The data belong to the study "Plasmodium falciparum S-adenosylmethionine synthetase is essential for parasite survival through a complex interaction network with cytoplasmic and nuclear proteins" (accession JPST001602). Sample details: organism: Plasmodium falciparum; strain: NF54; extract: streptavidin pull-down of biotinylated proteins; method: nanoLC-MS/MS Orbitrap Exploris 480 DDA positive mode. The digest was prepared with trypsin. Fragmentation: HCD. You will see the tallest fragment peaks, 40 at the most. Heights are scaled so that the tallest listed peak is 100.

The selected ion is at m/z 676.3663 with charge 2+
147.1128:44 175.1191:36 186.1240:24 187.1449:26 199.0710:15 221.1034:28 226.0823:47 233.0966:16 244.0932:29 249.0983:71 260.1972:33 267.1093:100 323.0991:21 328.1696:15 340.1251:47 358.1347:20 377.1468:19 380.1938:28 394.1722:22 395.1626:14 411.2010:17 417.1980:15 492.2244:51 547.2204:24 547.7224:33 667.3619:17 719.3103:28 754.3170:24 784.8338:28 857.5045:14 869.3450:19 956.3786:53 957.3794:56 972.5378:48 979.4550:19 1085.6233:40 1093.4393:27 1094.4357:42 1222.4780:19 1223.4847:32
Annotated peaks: 147.1128 [y1] | 260.1972 [y2] | 857.5045 [y7] | 972.5378 [y8] | 1085.6233 [y9] | 267.1093 [b2] | 380.1938 [b3] | 979.4550 [b8] | 249.0983 [b2-H2O] | 719.3103 [b6-H2O] | 417.1980 [b7-NH3(2+)] | 667.3619 [prec-H2O(2+)] | 358.1347 [internal-N(deam)NQ]
Peptide call: EHLN(deam)NQLEILK 90%; or EHLNN(deam)QLEILK 5%
The peaks do not settle the modification site.
Modified residues: deamidation on N4 | Molecular formula: C59H98N16O20 | Theoretical neutral mass: 1350.7143 Da | Share of listed intensity explained: 38% | Bonds covered: 6 of 10 | Stretches of unproven order: E1-H2, N5-E8